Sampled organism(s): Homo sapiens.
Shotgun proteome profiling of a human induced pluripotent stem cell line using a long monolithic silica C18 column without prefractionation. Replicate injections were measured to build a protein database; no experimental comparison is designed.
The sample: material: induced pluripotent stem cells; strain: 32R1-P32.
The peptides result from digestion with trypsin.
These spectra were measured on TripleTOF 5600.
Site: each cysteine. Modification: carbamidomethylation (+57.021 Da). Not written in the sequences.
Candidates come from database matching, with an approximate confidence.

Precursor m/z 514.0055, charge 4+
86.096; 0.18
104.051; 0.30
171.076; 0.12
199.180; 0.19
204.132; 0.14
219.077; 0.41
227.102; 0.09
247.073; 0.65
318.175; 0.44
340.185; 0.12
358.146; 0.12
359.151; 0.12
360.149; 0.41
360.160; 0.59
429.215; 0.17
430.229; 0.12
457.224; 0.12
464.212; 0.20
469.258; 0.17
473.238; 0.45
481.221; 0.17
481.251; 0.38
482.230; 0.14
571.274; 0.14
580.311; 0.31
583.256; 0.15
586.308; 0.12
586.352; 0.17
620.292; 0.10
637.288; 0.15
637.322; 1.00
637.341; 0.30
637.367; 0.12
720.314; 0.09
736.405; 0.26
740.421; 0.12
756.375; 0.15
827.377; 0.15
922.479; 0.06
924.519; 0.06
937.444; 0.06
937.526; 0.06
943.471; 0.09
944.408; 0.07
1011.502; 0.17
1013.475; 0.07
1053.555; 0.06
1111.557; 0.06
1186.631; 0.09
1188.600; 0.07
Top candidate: DMIILPEMVGSMVGVYNGK - 0.99
PTMs: none
Chemical formula: C90H149N21O27S3
Monoisotopic mass: 2052.0094 Da
Bond coverage: 10 of 18
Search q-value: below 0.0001
From protein: Small ribosomal subunit protein uS19 (RPS15, P62841)
Protein positions: 82-100
Observed mass: 2051.993 Da
Order not shown by the fragments: D1-M2, L5-M8, G10-M12, V15-Y16, G18-K19
Peak annotations: [(637.322, "y6"), (247.073, "b2"), (360.160, "b3"), (473.238, "b4"), (318.175, "y3"), (219.077, "a2"), (580.311, "y5"), (104.051, "Imm-M"), (736.405, "y7"), (464.212, "y4-NH3"), (86.096, "Imm-L/I"), (1011.502, "y10"), (204.132, "y2"), (340.185, "LPE internal"), (358.146, "PEM internal"), (620.292, "y6-NH3"), (227.102, "PE internal"), (943.471, "b8"), (937.444, "y9-NH3")]